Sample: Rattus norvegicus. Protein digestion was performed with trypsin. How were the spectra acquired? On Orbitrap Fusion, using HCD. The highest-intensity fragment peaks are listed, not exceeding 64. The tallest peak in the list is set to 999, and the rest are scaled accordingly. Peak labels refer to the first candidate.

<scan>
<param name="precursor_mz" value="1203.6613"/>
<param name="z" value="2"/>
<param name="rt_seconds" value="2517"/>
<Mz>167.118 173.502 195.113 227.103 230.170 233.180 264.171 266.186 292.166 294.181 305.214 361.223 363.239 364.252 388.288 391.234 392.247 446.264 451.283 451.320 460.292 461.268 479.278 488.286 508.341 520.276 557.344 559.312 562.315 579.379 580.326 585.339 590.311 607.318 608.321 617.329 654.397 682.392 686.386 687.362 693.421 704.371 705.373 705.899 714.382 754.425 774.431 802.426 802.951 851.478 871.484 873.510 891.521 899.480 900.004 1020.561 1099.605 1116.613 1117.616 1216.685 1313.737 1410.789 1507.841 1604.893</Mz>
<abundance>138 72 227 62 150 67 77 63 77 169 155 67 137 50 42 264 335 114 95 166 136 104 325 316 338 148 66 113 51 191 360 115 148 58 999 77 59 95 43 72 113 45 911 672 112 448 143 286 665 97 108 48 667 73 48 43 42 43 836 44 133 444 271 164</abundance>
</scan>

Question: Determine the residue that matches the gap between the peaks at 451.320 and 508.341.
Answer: The gap comes to 57.021. The residue that fits is glycine (G), residue mass 57.021.

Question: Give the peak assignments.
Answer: y1+ +K(+304.21) = 451.32, y2+ +G = 508.34, y3+ +A = 579.38, y4+ +N = 693.42, y6+ +PT = 891.52, y7+ +E = 1020.56, y8+ +P = 1117.62, y9+ +V = 1216.69, y10+ +P = 1313.74, y11+ +P = 1410.79, y11++ = 705.90, y12+ +P = 1507.84, y12++ = 754.43, y13+ +P = 1604.89, y13++ = 802.95, y14++ +P = 851.48, y15++ +P = 900.00, b1+ +(+304.21)-S = 392.25, b2+ +S = 479.28, b3+ +E = 608.32, b4+ +P = 705.37, b5+ +P = 802.43, b6+ +P = 899.48, y6-H2O+ = 873.51, y8-H2O+ = 1099.61, b2-H2O+ = 461.27, b3-H2O+ = 590.31, b4-H2O+ = 687.36, a1+ = 364.25, a2+ = 451.28, a3+ = 580.33, a5+ = 774.43, a6+ = 871.48, int PP-CO = 167.12, int PP = 195.11, int EP = 227.10, int PPP = 292.17, int PPV = 294.18, int PPPV = 391.23, int PPPPV = 488.29, int PPVPE = 520.28, int PPPPPV = 585.34, int PPPVPE = 617.33, tag ion = 305.21

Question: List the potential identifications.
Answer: (+304.21)-SSEPPPPPPVPEPTNAGK(+304.21)
Match probability: 99%

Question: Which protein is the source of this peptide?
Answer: General transcription factor II-I (Gtf2i, Q5U2Y1), residues 307 to 324.